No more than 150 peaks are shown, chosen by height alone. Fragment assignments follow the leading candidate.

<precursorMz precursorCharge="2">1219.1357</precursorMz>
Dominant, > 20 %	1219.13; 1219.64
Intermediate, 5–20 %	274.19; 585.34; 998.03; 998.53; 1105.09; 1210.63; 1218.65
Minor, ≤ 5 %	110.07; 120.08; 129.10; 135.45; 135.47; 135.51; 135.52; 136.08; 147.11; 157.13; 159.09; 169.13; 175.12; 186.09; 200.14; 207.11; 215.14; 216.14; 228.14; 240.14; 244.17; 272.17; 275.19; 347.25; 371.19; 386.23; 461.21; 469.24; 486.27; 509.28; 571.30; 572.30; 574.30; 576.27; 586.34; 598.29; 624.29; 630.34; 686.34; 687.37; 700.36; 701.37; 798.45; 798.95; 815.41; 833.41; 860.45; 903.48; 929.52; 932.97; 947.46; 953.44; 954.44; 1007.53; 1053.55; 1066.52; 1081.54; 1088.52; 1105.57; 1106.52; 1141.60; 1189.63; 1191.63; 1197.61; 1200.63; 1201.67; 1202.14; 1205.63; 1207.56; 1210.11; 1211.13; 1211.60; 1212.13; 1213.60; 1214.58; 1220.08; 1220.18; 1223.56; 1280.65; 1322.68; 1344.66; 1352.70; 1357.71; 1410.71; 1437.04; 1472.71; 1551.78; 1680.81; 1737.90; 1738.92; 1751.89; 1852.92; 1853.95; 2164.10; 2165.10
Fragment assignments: 175.12 -> y1; 200.14 -> int(NL-CO); 228.14 -> int(NL); 274.19 -> y2; 275.19 -> y2 iso1; 469.24 -> y4-NH3; 486.27 -> y4; 585.34 -> y5; 586.34 -> y5 iso1; 700.36 -> y6; 701.37 -> y6 iso1; 798.45 -> y14^2; 798.95 -> y14^2 iso1; 860.45 -> b16-H2O^2; 903.48 -> y16-H2O^2; 998.03 -> y18^2; 998.53 -> y18^2 iso1; 1081.54 -> y10-NH3; 1105.09 -> y20^2; 1210.11 -> parent-H2O^2; 1210.63 -> b11; 1219.13 -> parent^2; 1219.64 -> parent^2 iso1; 1322.68 -> b12-NH3; 1410.71 -> b13; 1737.90 -> b16; 1738.92 -> b16 iso1; 1852.92 -> b17; 2164.10 -> b20; 2165.10 -> b20 iso1
Candidates:
1) LDVDGNLDVLREALVDDVPDVR: 90%
PTMs: none | Elemental formula: C104H173N29O38 | Calculated monoisotopic mass: 2436.2496 Da | Precursor mass error: +3.0 ppm | Bond coverage: 10 of 21 | Protein: PBS lyase HEAT domain protein repeat-containing protein (DVU_2077, Q72AC0) | Position in protein: 477-498

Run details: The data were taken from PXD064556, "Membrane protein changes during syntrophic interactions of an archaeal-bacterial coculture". The study covers Nitratidesulfovibrio vulgaris str. Hildenborough and Methanococcus maripaludis S2. Recorded for this sample: material: whole cells; medium: CCMA medium, anaerobic, 37 °C; time: stationary phase. Digested with trypsin. These are HCD spectra acquired on Orbitrap Exploris 480.